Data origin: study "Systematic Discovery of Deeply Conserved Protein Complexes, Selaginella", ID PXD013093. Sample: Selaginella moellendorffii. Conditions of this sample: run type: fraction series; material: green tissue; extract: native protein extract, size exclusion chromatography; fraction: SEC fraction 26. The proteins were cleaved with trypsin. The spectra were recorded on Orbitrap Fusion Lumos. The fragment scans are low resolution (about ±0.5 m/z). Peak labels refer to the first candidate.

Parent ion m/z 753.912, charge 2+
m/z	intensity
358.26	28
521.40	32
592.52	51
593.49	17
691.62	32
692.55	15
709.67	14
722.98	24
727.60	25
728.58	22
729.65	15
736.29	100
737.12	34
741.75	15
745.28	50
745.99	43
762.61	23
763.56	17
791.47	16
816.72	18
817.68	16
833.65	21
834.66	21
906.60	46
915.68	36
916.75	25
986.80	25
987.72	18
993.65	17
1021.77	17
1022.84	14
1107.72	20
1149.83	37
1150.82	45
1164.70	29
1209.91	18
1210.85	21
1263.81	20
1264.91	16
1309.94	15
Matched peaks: 358.26: y3 +NPK, 521.40: y4 +Y, 592.52: y5 +A, 691.62: y6 +V, 762.61: y7 +A, 833.65: y8 +A, 1021.77: y10 +ST, 1209.91: y12 +TS, 816.72: b9, 915.68: b10 +V, 986.80: b11 +A, 1149.83: b12 +Y, 1263.81: b13 +N, 727.60: b8-H2O, 745.28: precursor-H2O^2+, 593.49: y5 M+1, 692.55: y6 M+1, 916.75: b10 M+1, 987.72: b11 M+1, 1022.84: y10 M+1, 1264.91: b13 M+1
Leading candidate: VVVTSSTAAVAYNPK
Conf.: 99%
Other contenders: none close
PTMs: none; Formula: C67H111N17O22; Theoretical neutral mass: 1505.8090 Da; Explained intensity: 50%; Backbone bonds with an ion: 9 of 14; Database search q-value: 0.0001; Stretches of unproven order: T4-S5, S6-T7, P14-K15